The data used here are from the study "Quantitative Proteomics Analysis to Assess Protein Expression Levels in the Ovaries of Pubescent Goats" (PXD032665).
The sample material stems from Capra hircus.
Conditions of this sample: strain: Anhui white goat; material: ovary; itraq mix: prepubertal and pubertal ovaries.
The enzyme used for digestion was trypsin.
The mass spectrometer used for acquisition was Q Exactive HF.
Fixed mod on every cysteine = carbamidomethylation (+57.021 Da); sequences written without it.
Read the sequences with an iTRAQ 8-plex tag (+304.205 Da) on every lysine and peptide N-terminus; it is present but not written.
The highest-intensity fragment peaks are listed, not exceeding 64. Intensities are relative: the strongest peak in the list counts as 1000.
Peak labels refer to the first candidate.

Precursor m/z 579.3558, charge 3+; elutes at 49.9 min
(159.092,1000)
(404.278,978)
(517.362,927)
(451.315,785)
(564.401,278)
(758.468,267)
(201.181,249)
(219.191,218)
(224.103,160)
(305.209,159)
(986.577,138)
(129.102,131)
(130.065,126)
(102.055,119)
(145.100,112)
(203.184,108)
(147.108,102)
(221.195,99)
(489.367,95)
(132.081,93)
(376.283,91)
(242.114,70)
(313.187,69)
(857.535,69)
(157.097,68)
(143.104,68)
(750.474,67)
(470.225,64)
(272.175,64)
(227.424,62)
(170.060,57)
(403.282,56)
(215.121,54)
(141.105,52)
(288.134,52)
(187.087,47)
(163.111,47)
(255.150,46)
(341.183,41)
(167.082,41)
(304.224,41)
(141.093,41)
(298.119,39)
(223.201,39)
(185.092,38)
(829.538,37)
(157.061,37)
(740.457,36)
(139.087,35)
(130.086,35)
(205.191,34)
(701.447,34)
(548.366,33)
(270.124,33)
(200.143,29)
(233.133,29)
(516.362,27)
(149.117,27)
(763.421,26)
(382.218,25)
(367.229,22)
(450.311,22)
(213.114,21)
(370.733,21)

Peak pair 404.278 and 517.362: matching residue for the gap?
The residue matching the gap of 113.084 is leucine or isoleucine (L/I), residue mass 113.084.

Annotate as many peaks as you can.
- y1 +K, 451.315
- y2 +I, 564.401
- y3 +W, 750.474
- b1 +V, 404.278
- b2 +I, 517.362
- b4 +PS, 701.447
- b5 +G, 758.468
- b6 +V, 857.535
- b7 +E, 986.577
- y3-NH3(2+), 367.229
- b5-H2O, 740.457
- a1, 376.283
- a2, 489.367
- a6, 829.538
- internal-GV-CO, 129.102
- internal-GV, 157.097
- internal-PS-H2O, 167.082
- internal-PS, 185.092
- internal-PSG-H2O, 224.103
- internal-PSG, 242.114
- internal-PSGVE, 470.225
- immonium E, 102.055
- immonium W, 159.092
- whole tag, 305.209

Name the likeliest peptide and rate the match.
VIPSGVEWIK
How sure: high

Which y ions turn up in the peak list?
y1, y2 and y3.